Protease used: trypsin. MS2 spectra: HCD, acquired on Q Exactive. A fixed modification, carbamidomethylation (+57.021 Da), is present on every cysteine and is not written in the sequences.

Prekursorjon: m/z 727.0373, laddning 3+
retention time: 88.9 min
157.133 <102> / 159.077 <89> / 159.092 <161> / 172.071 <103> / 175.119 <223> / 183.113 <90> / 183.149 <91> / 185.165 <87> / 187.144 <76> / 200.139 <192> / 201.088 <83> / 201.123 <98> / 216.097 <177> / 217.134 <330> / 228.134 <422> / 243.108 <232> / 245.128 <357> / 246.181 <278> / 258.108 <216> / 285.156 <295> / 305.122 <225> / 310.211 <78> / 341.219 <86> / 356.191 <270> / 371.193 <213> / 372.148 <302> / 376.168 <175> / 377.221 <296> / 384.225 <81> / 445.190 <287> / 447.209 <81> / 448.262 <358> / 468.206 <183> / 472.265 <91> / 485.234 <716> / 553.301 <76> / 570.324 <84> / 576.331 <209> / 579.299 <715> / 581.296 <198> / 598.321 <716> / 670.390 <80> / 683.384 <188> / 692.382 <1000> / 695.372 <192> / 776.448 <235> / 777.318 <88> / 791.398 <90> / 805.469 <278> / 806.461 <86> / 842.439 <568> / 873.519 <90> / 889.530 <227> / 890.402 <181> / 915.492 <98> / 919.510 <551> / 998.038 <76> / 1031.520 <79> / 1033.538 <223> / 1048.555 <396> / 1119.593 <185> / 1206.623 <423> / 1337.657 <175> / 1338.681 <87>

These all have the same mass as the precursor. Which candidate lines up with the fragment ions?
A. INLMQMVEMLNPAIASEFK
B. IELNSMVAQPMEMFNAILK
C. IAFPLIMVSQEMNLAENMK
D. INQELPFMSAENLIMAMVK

Select D (INQELPFMSAENLIMAMVK). b and y ions matched in the spectrum: 4 for A, 1 for B, 0 for C and 18 for D.

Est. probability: 99%
Marked peaks: 159.077 internal SA, 200.139 a(2), 201.088 internal AE, 217.134 internal PF-CO, 228.134 b(2), 243.108 internal NQ, 245.128 internal PF, 246.181 y(2), 258.108 internal QE, 341.219 internal NLI, 356.191 b(3), 371.193 internal QEL, 372.148 internal NQE, 376.168 internal PFM, 377.221 y(3), 447.209 internal IMAM, 448.262 y(4), 468.206 b(4)-NH3, 485.234 b(4), 570.324 a(5), 579.299 y(5), 581.296 b(5)-NH3, 598.321 b(5), 692.382 y(6), 695.372 b(6), 791.398 y(14)^2, 805.469 y(7), 842.439 b(7), 919.510 y(8), 1031.520 y(9)-NH3, 1048.555 y(9), 1119.593 y(10), 1206.623 y(11), 1337.657 y(12)